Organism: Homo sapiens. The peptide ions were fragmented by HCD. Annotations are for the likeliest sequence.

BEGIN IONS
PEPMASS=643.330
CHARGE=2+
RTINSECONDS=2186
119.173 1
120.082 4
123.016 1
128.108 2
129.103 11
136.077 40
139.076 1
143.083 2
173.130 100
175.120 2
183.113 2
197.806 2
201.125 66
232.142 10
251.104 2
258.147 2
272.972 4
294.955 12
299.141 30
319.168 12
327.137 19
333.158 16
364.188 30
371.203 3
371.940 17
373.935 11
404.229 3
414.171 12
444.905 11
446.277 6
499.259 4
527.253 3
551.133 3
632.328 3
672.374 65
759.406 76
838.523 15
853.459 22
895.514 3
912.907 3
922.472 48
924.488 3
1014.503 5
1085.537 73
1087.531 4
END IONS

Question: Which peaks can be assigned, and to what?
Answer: y1+ at 175.12; y2+ at 232.14; y4+ at 446.28; y6+ at 672.37; y7+ at 759.41; y8+ at 922.47; y9+ at 1085.54; b2+ at 201.13; b3+ at 364.19; b4+ at 527.25; y7-H2O++ at 371.20; b2-H2O+ at 183.11; a2+ at 173.13; a4+ at 499.26; internal YS at 251.10; internal YY-CO at 299.14; internal YY at 327.14; internal YYS at 414.17; immonium Y at 136.08

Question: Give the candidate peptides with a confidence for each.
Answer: TVYYSPETIGR, probability 99%

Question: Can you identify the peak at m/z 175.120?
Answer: The peak at m/z 175.120 is the ion y1+, which here means the last residue (R), charge 1+.